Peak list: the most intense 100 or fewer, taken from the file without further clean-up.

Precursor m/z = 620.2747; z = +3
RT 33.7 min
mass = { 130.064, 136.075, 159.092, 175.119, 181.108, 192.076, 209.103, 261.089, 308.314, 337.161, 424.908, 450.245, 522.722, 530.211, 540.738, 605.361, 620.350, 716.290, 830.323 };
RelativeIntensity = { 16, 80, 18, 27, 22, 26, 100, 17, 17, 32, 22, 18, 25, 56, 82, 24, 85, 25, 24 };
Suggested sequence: AHQLVMEGYNWCHDR (confidence 0.99)
Molecular formula: C80H115N25O23S2; Intensity explained: 55%; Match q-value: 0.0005; Measured neutral mass: 1857.802 Da
Ion assignments:
136.075	imm. Y
159.092	imm. W
175.119	y1+
181.108	a2+
209.103	b2+
261.089	internal ME
337.161	b3+
450.245	b4+
530.211	y4+
716.290	y5+

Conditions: The sample was sourced from Xenopus laevis. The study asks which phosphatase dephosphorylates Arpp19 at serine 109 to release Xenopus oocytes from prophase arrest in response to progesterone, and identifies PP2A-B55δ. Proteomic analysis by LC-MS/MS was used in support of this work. The peptides result from digestion with trypsin. MS instrument: Q Exactive Plus.